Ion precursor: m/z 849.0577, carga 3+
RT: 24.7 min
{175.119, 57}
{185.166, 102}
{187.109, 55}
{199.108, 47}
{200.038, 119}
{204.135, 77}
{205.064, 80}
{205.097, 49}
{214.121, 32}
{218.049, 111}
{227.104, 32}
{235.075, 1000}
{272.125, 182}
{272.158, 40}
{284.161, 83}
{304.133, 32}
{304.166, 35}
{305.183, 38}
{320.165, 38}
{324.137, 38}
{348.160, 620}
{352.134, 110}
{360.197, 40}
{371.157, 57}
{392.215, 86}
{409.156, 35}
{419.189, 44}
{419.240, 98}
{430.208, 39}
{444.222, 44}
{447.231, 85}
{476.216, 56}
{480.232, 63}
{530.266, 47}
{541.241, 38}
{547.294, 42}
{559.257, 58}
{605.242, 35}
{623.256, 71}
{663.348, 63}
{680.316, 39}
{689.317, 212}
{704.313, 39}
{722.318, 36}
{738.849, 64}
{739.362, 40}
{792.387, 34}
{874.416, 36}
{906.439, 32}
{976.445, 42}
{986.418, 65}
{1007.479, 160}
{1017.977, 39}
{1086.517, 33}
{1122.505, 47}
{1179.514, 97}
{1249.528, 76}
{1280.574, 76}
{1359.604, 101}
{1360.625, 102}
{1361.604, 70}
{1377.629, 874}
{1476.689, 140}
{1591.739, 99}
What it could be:
#1 SM[+15.9949]LVM[+15.9949]GFGVDVPTGDTNERDSTGK	99%
PTMs: oxidation on M2 and oxidation on M5; Elemental formula: C104H169N29O41S2; Calculated mass: 2544.1472 Da; Matched intensity: 70%; Bonds covered: 14 of 23; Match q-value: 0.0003; Taxon: Nitrospira moscoviensis; Measured neutral mass: 2544.151 Da; Order not shown by the fragments: S1-M2, M5-F7, G8-D10, T13-G14, T16-N17, R19-D20, G23-K24
Ions assigned: 187.109 y2-NH3, 199.108 internal-PT, 204.135 y2, 205.064 internal-M[+15.9949]G, 205.097 internal-GF, 235.075 b2, 272.125 internal-GVD, 284.161 b3-CH4SO, 304.133 internal-VM[+15.9949]G, 304.166 internal-FGV, 305.183 y3, 320.165 a3, 348.160 b3, 352.134 internal-M[+15.9949]GF, 360.197 internal-M[+15.9949]LV, 371.157 internal-PTGD, 392.215 y4, 409.156 internal-M[+15.9949]GFG, 447.231 b4, 530.266 b5-CH4SO, 663.348 y6, 680.316 y13-H2O^2, 689.317 y13^2, 738.849 y14^2, 792.387 y7, 874.416 y17^2, 1007.479 y9, 1122.505 y10, 1280.574 y12, 1377.629 y13, 1476.689 y14

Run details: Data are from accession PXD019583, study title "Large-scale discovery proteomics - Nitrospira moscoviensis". The origin of the sample is Nitrospira moscoviensis. Sample conditions: strain: M-1; genome: NZ_CP011801.1; material: cells; medium: NOB mineral salts medium with nitrite; setting: membrane bioreactor, steady state; extract: membrane protein fraction (DDM solubilised). Protease used: trypsin. Mass spectrometer: Q Exactive.